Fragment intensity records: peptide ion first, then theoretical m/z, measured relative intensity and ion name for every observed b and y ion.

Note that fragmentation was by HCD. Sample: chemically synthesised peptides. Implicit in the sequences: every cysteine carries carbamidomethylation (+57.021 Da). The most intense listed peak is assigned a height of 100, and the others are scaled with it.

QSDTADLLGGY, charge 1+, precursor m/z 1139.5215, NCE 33
731.321, 100 [b7+]
618.237, 100 [b6+]
331.125, 56 [b3+]
216.098, 32 [b2+]
432.173, 30 [b4+]
503.210, 28 [b5+]
409.208, 26 [y4+]
958.448, 25 [b10+]
296.124, 25 [y3+]
844.405, 25 [b8+]
637.319, 18 [y6+]
901.426, 18 [b9+]
182.081, 16 [y1+]

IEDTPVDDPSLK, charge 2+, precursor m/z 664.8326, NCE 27
870.457, 100 [y8+]
1086.531, 53 [y10+]
444.282, 46 [y4+]
243.134, 43 [b2+]
459.209, 21 [b4+]
358.161, 21 [b3+]
435.732, 18 [y8++]
971.504, 15 [y9+]
1215.574, 11 [y11+]
559.309, 9 [y5+]
674.336, 8 [y6+]
773.404, 6 [y7+]
486.256, 4 [y9++]
147.113, 2 [y1+]
885.384, 2 [b8+]
260.197, 1 [y2+]
655.330, 1 [b6+]
347.229, 1 [y3+]
556.261, 1 [b5+]
770.357, 1 [b7+]
608.291, 1 [y11++]
1182.552, 1 [b11+]

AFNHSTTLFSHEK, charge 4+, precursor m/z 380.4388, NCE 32
647.315, 100 [y5+]
500.246, 91 [y4+]
413.214, 51 [y3+]
276.155, 23 [y2+]
760.399, 19 [y6+]
324.161, 18 [y5++]
147.113, 12 [y1+]
207.111, 9 [y3++]
250.627, 8 [y4++]
861.446, 5 [y7+]
219.113, 5 [b2+]
380.703, 4 [y6++]
1049.526, 3 [y9+]
593.796, 3 [y10++]
396.200, 2 [y10+++]
962.494, 2 [y8+]
759.342, 2 [b7+]
235.611, 2 [b4++]
557.247, 2 [b5+]
658.294, 2 [b6+]
431.227, 2 [y7++]

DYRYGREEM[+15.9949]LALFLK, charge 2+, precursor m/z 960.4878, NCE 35
902.974, 100 [y14++]
147.113, 43 [y1+]
830.893, 39 [b13++]
407.265, 36 [y3+]
260.197, 35 [y2+]
757.359, 25 [b12++]
700.817, 18 [b11++]
887.435, 17 [b14++]
435.199, 17 [b3+]
520.349, 16 [y4+]
811.385, 11 [b6+]

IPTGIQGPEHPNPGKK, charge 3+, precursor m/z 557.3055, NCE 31
730.386, 100 [y14++]
778.913, 67 [y15++]
679.862, 51 [y13++]
147.113, 46 [y1+]
640.378, 36 [y6+]
530.780, 24 [y10++]
211.144, 19 [b2+]
429.282, 18 [y4+]
1060.553, 13 [y10+]
594.810, 11 [y11++]
272.166, 10 [y5++]
320.692, 9 [y6++]
515.769, 8 [b10++]
369.213, 8 [b4+]
502.270, 7 [y9++]
312.192, 6 [b3+]

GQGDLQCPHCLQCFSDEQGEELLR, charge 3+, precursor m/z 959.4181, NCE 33
1175.554, 100 [y10+]
716.394, 83 [y6+]
186.087, 75 [b2+]
973.495, 75 [y8+]
844.452, 55 [y7+]
175.119, 49 [y1+]
1482.653, 48 [y12+]
1088.522, 47 [y9+]
1322.622, 45 [y11+]
1059.473, 43 [y17++]
1010.946, 36 [y16++]
530.330, 29 [y4+]
1346.083, 27 [y22++]
401.287, 25 [y3+]
358.136, 20 [b4+]
288.203, 19 [y2+]
243.109, 19 [b3+]
471.220, 18 [b5+]
1139.488, 16 [y18++]
1610.712, 15 [y13+]
659.372, 13 [y5+]
1723.796, 13 [y14+]
599.278, 12 [b6+]
1883.826, 10 [y15+]
1394.594, 10 [b12+]
1266.535, 10 [b11+]
1260.059, 8 [y20++]
759.309, 8 [b7+]
1153.451, 6 [b10+]
993.421, 6 [b9+]

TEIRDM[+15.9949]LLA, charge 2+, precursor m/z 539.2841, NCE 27
875.429, 100 [b7+]
438.218, 37 [b7++]
762.345, 27 [b6+]
381.676, 23 [b6++]
847.471, 20 [y7+]
203.139, 18 [y2+]
231.098, 14 [b2+]
494.760, 11 [b8++]
988.513, 4 [b8+]
734.387, 4 [y6+]
463.258, 3 [y4+]
500.283, 2 [b4+]
615.310, 2 [b5+]
976.513, 1 [y8+]
344.182, 1 [b3+]
316.223, 1 [y3+]
308.158, 1 [b5++]

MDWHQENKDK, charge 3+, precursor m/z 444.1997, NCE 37
449.723, 100 [y7++]
147.113, 95 [y1+]
262.140, 88 [y2+]
761.379, 51 [y6+]
898.438, 47 [y7+]
504.278, 43 [y4+]
633.320, 38 [y5+]
390.235, 22 [y3+]
600.276, 16 [y9++]
542.762, 16 [y8++]
247.075, 14 [b2+]

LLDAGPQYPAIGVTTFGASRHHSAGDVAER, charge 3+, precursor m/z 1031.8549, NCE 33
1118.565, 100 [y22++]
474.267, 27 [y4+]
342.202, 24 [b3+]
977.978, 18 [y19++]
1200.096, 17 [y23++]
175.119, 16 [y1+]
1312.652, 10 [y25++]
1341.163, 9 [y26++]
899.933, 8 [y17++]
1034.520, 8 [y20++]
227.175, 7 [b2+]
470.261, 5 [b5+]
1070.038, 5 [y21++]
725.351, 4 [y14++]
858.436, 4 [b8+]
695.372, 4 [b7+]
1026.526, 3 [b10+]
941.444, 3 [y9+]
849.409, 3 [y16++]
661.321, 3 [y12++]
804.385, 3 [y8+]
413.239, 3 [b4+]
798.885, 2 [y15++]
375.199, 2 [y3+]

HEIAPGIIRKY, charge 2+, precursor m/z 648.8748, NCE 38
267.109, 100 [b2+]
182.081, 83 [y1+]
1030.641, 68 [y9+]
846.520, 64 [y7+]
917.557, 36 [y8+]
1159.683, 26 [y10+]
380.193, 24 [b3+]
310.176, 12 [y2+]

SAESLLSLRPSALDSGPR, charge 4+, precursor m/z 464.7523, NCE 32
628.341, 100 [y12++]
531.252, 60 [y5+]
159.076, 59 [b2+]
684.883, 49 [y13++]
416.225, 24 [y4+]
175.119, 23 [y1+]
288.119, 19 [b3+]
584.825, 16 [y11++]
375.151, 10 [b4+]
272.172, 10 [y2+]
488.235, 9 [b5+]
741.425, 9 [y14++]
899.458, 8 [y9+]
957.536, 7 [b9+]
329.193, 7 [y3+]
528.283, 6 [y10++]
784.941, 5 [y15++]
644.336, 5 [y6+]
601.319, 3 [b6+]
1054.589, 2 [b10+]
1212.658, 2 [b12+]
606.833, 2 [b12++]
450.233, 2 [y9++]
715.373, 2 [y7+]
136.589, 1 [y2++]
479.272, 1 [b9++]
1141.621, 1 [b11+]

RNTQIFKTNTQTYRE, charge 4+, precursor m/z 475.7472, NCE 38
568.273, 100 [y4+]
500.258, 77 [b4+]
467.225, 48 [y3+]
372.199, 35 [b3+]
271.151, 34 [b2+]
613.342, 26 [b5+]
760.410, 23 [b6+]
304.162, 16 [y2+]
1012.469, 12 [y8+]
696.331, 12 [y5+]
552.301, 10 [b9++]
148.060, 7 [y1+]
495.280, 7 [b8++]
602.825, 7 [b10++]
570.786, 6 [y9++]
250.632, 5 [b4++]
888.505, 5 [b7+]
911.422, 5 [y7+]
797.379, 4 [y6+]
644.320, 2 [y10++]
1140.564, 2 [y9+]
307.174, 1 [b5++]
186.603, 1 [b3++]

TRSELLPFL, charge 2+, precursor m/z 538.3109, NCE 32
700.399, 100 [b6+]
587.315, 26 [b5+]
376.223, 24 [y3+]
944.520, 12 [b8+]
279.170, 11 [y2+]
474.231, 7 [b4+]
132.102, 5 [y1+]
399.229, 4 [b7++]
350.703, 2 [b6++]
489.307, 1 [y4+]
258.156, 1 [b2+]
294.161, 1 [b5++]
345.188, 1 [b3+]
797.452, 1 [b7+]

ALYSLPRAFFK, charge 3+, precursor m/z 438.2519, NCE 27
564.814, 100 [y9++]
483.282, 28 [y8++]
765.441, 27 [y6+]
147.113, 20 [y1+]
185.128, 13 [b2+]
439.766, 11 [y7++]
383.224, 10 [y6++]
621.356, 10 [y10++]
965.557, 10 [y8+]
878.525, 5 [y7+]
294.181, 4 [y2+]
401.235, 3 [b7++]